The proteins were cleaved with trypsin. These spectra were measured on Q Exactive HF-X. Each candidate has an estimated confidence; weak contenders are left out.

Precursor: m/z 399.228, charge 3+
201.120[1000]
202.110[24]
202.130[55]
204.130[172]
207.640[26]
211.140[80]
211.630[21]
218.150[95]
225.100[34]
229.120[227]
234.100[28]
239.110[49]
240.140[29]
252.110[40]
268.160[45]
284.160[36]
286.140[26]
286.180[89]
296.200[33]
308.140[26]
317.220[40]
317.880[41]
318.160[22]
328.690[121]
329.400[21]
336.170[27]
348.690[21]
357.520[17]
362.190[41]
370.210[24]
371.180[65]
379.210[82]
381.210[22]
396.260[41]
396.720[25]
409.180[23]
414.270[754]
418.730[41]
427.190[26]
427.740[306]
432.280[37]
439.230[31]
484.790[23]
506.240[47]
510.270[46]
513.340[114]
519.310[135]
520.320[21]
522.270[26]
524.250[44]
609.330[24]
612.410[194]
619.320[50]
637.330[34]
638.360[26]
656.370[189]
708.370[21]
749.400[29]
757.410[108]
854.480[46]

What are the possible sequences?
DLLPTHSTIAK [confident, 99%]

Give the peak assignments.
  201.120 a(2)
  414.270 y(4)-H2O
  427.740 y(8) 2+
  229.120 b(2)
  656.370 y(6)
  519.310 y(5)
  328.690 y(6) 2+
  757.410 y(7)
  218.150 y(2)
  379.210 y(7) 2+
  854.480 y(8)
  418.730 y(8)-H2O 2+
  432.280 y(4)
  225.100 int. HS
  637.330 int. PTHSTI
  439.230 int. HSTI
  638.360 y(6)-H2O
  207.640 y(4)-H2O 2+
  427.190 int. THST
  370.210 y(7)-H2O 2+

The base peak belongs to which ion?
m/z 201.120 is a(2): the first 2 residues (DL), charge 1+, minus CO.

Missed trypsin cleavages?
No missed sites.

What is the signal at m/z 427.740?
m/z 427.740 is due to y(8) 2+, that is, the last 8 residues (PTHSTIAK), charge 2+.